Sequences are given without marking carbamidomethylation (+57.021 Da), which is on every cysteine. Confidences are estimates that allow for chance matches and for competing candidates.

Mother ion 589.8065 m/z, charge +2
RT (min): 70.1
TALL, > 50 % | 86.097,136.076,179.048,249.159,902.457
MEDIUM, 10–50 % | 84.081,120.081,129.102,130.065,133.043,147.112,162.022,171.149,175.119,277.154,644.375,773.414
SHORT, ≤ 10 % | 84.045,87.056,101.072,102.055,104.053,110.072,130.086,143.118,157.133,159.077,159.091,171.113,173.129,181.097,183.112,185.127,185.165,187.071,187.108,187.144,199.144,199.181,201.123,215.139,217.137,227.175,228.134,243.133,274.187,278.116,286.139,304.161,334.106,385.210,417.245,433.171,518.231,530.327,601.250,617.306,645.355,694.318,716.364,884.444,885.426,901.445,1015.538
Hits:
  YIEENLLER - 0.99
Precursor error: +0.5 ppm | Matched intensity: 58% | Backbone bonds with an ion: 8 of 8 | Measured neutral mass: 1177.598 Da
Peak labels: 84.045 Imm-E-H2O, 86.097 Imm-L/I, 87.056 Imm-N, 102.055 Imm-E, 136.076 Imm-Y, 175.119 y1+, 199.181 int. LL-CO, 215.139 int. IE-CO, 227.175 int. LL, 228.134 int. NL, 243.133 int. IE, 249.159 a2+, 277.154 b2+, 304.161 y2+, 417.245 y3+, 530.327 y4+, 644.375 y5+, 773.414 y6+, 884.444 y7-H2O+, 885.426 y7-NH3+, 902.457 y7+, 1015.538 y8+

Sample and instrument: Enzyme used for proteolysis: trypsin.